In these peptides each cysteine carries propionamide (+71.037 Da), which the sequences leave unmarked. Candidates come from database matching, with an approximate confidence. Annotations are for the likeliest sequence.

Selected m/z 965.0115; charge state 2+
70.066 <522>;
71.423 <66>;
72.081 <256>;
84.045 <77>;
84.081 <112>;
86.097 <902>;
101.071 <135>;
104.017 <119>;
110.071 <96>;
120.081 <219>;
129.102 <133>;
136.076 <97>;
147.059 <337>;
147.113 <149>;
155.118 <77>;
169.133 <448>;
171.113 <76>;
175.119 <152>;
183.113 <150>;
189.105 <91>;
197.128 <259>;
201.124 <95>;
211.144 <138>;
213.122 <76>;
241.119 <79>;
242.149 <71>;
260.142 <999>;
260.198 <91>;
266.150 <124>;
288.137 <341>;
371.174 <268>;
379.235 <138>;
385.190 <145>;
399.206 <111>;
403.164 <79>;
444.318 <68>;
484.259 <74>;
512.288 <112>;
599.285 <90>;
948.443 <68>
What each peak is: a2 260.14; imm. L/I 86.10; imm. P 70.07; internal PV-28 169.13; b2 288.14; a1 147.06; internal PVC 371.17; internal PV 197.13; imm. V 72.08; y1 147.11; b3 385.19; internal LP 211.14; y1-18 129.10; imm. K-17 84.08; y2 260.20; internal PVCID 599.29; internal CID 403.16; b4 484.26; y4 444.32
Putative peptide: CLPVCIDVGTDNIALLK
Conf.: 90%
Elemental formula: C84H145N21O26S2
Theoretical neutral mass: 1928.0111 Da
Precursor mass error: -1.4 ppm
Explained intensity: 71%
Bonds covered: 6 of 16
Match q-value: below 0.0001
From protein: NAD-dependent malic enzyme, mitochondrial (ME2, P23368)
Protein positions: 198-214
Taxon: Homo sapiens
Precursor neutral mass: 1928.008 Da
Order not fixed by the main ion series: C1-L2, C5-I13, A14-L15

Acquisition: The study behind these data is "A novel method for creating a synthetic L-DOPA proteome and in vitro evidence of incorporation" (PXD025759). Sample source (organism): Homo sapiens. Proof-of-concept study creating L-DOPA-containing peptides by enzymatic tyrosinase conversion of a whole-proteome digest, to support detection of L-DOPA misincorporation into proteins. A pooled digest of untreated SH-SY5Y neuroblastoma cells was analysed unconverted and after tyrosinase conversion at three enzyme-to-peptide ratios. The sample: strain: SH-SY5Y; material: cell lysate tryptic digest (pooled, untreated cells); treatment: none (unconverted control digest); dose: none. The protein sample was treated with trypsin for digestion. These spectra were measured on Q Exactive.